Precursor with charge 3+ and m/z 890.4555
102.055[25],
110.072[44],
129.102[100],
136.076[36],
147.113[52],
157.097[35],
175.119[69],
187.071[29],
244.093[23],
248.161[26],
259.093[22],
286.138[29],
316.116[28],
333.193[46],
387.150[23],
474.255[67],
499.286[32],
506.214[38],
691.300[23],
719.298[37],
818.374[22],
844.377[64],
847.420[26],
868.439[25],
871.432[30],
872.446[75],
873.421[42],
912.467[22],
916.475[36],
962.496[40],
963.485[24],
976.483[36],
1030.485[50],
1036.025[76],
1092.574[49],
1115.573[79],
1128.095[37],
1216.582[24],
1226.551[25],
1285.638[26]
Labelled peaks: y1 +K (147.113), y2 +T (248.161), y4 +PE (474.255), y8 (916.475), y16(2+) (868.439), y18(2+) +TS (962.496), y19(2+) +F (1036.025), y20(2+) +L (1092.574), y21(2+) +A (1128.095), y24(2+) +GEE (1285.638), b2 +VG (157.097), b3 +E (286.138), b8 (847.420), a2 (129.102), internal-GE (187.071), internal-EE (259.093), internal-GEE (316.116), internal-GEEA (387.150), immonium E (102.055), immonium H (110.072)
Candidates, best first:
- VGEEALFTSGRPLTAHSPHAHPETK 99%
PTMs: none
Formula: C117H181N35O37
Precursor mass error: +3.3 ppm
Species: Homo sapiens
Observed mass: 2668.345 Da
Residues the ladder does not order: G10-S17, P18-H21, P22-E23

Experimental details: Sample organism: Homo sapiens. Conditions of this sample: material: liver tissue; method: LC-MS/MS, Q Exactive HF. Digestion was done with trypsin. Fragmentation by HCD.